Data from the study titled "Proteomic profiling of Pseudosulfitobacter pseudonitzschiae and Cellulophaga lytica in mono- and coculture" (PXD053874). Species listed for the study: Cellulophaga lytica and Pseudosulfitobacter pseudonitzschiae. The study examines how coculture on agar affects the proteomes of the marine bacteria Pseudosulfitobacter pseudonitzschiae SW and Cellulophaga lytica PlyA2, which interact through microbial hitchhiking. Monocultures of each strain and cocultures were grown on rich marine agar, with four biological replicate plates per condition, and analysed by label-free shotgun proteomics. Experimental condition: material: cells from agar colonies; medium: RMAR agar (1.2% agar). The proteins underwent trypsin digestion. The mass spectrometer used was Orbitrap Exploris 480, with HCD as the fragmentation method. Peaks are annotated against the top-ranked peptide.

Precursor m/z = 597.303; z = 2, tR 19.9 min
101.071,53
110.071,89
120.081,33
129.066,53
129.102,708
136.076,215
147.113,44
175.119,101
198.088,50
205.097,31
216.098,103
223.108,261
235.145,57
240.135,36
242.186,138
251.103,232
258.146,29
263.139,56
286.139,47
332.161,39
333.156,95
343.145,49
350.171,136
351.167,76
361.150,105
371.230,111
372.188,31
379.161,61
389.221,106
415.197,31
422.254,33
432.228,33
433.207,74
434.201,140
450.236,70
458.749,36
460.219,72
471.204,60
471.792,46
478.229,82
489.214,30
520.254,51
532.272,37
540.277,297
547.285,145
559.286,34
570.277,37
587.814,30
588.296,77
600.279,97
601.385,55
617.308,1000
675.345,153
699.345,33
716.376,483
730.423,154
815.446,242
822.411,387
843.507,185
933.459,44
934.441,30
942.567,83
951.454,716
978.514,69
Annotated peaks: y_1 +K (147.113); y_4 +MNQ (520.254); y_5 +P (617.308); y_6 +V (716.376); y_7 +V (815.446); y_8 +Y (978.514); b_2 +GA (129.066); b_3 +S (216.098); b_4 +Y (379.161); b_5 +V (478.229); y_1-18 (129.102); y_2-17 (258.146); y_3-17 (372.188); y_5-17 (600.279); y_6-17 (699.345); b_3-18 (198.088); b_4-18 (361.150); b_5-18 (460.219); b_6-18 (559.286); a_2 (101.071); a_4 (351.167); a_5 (450.236); prec-18^2 (588.296); internal-SYV-18 (332.161); internal-PMN (343.145); internal-SYV (350.171); internal-PMNQ (471.204); Imm-Y (136.076)
Possible peptides:
- GASYVVPMNQK (very high)
PTMs: none
Chemical formula: C52H84N14O16S
Bonds covered: 7 of 10
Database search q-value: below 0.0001
Neutral mass: 1192.591 Da